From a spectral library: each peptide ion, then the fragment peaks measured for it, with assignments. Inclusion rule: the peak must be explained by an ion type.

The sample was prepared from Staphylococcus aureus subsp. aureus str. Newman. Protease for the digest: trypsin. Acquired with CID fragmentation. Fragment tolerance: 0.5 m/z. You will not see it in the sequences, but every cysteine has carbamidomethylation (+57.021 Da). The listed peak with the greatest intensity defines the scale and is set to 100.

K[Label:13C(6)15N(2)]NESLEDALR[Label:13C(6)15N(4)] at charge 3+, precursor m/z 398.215
223.13 35 a2
242.64 18 y4^2
251.06 93 b2
290.59 17 b5^2
297.97 37 y2 or y5-H2O^2
380.12 33 b3
448.33 23 b8^2
484.29 100 y4
580.33 36 b5
613.29 29 y5
Chance of being right: 99%

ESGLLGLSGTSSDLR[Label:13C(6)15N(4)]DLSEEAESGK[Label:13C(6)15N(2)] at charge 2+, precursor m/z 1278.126
539.39 11 b6-H2O
844.45 13 y8
943.64 11 y18^2
957.63 25 y9
1028.61 36 y20^2
1072.64 13 y10
1085.26 28 y21^2
1141.74 12 y22^2
1170.12 23 y23^2
1204.72 23 b13
1213.92 30 y24^2
1351.80 100 y12
1352.70 15 y12 13C
1598.85 20 b16
1640.92 14 y15
1711.90 11 b17
1741.89 13 y16
1798.97 43 y17
1885.87 37 y18
1910.08 14 b19-H2O
1928.17 18 b19
Chance of being right: 99%